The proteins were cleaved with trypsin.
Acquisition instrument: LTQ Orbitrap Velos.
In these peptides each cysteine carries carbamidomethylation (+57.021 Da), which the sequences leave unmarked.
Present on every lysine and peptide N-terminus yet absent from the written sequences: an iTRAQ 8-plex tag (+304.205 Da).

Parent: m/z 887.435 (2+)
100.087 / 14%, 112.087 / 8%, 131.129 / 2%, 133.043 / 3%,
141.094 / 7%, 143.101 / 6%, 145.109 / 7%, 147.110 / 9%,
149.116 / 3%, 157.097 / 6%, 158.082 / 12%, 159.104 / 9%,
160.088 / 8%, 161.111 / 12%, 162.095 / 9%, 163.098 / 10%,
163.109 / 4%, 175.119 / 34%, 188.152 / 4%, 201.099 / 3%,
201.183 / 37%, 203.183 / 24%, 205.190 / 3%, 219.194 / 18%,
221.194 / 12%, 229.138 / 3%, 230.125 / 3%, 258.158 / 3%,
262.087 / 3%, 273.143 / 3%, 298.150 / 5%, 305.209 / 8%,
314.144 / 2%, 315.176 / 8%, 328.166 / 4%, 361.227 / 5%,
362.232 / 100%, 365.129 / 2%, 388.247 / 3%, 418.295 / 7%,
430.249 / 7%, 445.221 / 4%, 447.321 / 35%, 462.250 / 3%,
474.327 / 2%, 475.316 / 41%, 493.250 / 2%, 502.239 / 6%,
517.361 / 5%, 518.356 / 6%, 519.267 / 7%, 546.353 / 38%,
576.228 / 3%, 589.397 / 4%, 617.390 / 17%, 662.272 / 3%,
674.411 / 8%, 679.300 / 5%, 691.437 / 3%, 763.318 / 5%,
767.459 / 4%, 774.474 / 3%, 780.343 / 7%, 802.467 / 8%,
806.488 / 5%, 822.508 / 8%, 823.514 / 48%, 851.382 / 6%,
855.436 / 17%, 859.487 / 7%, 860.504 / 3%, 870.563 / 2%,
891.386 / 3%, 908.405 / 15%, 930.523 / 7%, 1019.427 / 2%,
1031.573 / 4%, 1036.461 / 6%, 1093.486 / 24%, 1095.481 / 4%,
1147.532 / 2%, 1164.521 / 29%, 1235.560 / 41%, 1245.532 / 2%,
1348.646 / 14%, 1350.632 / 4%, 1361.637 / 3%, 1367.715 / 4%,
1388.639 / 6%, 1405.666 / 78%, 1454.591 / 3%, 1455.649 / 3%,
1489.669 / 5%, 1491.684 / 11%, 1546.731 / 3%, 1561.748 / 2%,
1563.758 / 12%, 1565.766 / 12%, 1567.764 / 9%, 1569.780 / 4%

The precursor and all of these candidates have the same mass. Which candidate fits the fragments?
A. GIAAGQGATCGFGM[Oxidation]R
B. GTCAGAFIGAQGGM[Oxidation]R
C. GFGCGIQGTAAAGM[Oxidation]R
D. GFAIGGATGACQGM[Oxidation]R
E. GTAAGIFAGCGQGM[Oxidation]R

Choice A (GIAAGQGATCGFGM[Oxidation]R).

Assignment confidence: very strong
Peak labels: 175.12 [y1] | 362.23 [b1] | 475.32 [b2] | 546.35 [b3] | 617.39 [b4] | 674.41 [b5] | 802.47 [b6] | 859.49 [b7] | 930.52 [b8] | 1031.57 [b9] | 315.18 [y3-CH4SO] | 519.27 [y5-CH4SO] | 780.34 [y7-CH4SO] | 851.38 [y8-CH4SO] | 908.41 [y9-CH4SO] | 1036.46 [y10-CH4SO] | 1093.49 [y11-CH4SO] | 1164.52 [y12-CH4SO] | 1235.56 [y13-CH4SO] | 447.32 [a2] | 518.36 [a3] | 589.40 [a4] | 774.47 [a6] | 855.44 [precursor-CH4SO^2+] | 314.14 [int AGQG] | 365.13 [int CGF] | 112.09 [imm. R-NH3] | 133.04 [imm. C(cam)] | 305.21 [tag ion]